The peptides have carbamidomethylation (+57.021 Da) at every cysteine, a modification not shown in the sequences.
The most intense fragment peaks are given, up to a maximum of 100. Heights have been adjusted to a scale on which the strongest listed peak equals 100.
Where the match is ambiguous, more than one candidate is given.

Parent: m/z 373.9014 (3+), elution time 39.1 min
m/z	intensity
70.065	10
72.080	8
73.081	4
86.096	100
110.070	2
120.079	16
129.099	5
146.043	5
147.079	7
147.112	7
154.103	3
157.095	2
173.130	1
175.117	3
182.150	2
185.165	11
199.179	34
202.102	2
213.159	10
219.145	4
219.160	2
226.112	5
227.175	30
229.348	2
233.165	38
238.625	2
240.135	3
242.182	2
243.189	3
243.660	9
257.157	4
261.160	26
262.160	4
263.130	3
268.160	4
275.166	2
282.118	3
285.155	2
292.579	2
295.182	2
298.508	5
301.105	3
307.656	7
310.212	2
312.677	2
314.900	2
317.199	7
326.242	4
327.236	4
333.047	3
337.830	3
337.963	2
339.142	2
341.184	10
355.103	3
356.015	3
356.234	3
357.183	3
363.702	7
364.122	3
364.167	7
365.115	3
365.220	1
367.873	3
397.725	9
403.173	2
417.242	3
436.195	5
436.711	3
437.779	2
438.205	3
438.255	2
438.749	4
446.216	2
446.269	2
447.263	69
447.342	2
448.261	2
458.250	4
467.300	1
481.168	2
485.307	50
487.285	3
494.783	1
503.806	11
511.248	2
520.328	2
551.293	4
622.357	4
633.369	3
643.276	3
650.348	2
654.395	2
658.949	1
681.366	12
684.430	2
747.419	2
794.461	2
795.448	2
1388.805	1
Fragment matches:
- 70.07: imm(P)
- 72.08: imm(V)
- 86.10: imm(L/I)
- 110.07: imm(H)
- 147.11: y(1)
- 157.10: int GV
- 185.17: int IV-CO
- 199.18: a(2)
- 213.16: int IV
- 227.18: b(2)
- 282.12: int GHS
- 298.51: y(9)+++
- 312.68: y(6)++
- 326.24: b(3)
- 339.14: int GHSG
- 341.18: y(7)++
- 397.73: y(8)++
- 438.26: y(9)-H2O++
- 438.75: y(9)-NH3++
- 447.26: y(9)++
- 487.29: y(5)
- 503.81: y(10)++
- 681.37: y(7)
- 794.46: y(8)
Candidate: IIVLGHSGVPK
Posterior probability: 0.99
Runners-up: none
PTMs: none
Error: +1.1 ppm
Share of listed intensity explained: 50%
Cleavages seen: 7 of 10
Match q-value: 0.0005
Neutral mass: 1118.682 Da
Order taken from the database: S7-P10

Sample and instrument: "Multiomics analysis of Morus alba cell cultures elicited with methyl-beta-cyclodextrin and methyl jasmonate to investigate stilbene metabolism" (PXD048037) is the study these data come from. Sample from Morus alba. Sample conditions: material: suspension culture cells; extract: total protein, phenol extraction, tryptic digest. Protein digestion was performed with trypsin. Mass spectrometer: 6550 iFunnel Q-TOF LC/MS. Fragmentation method: CID.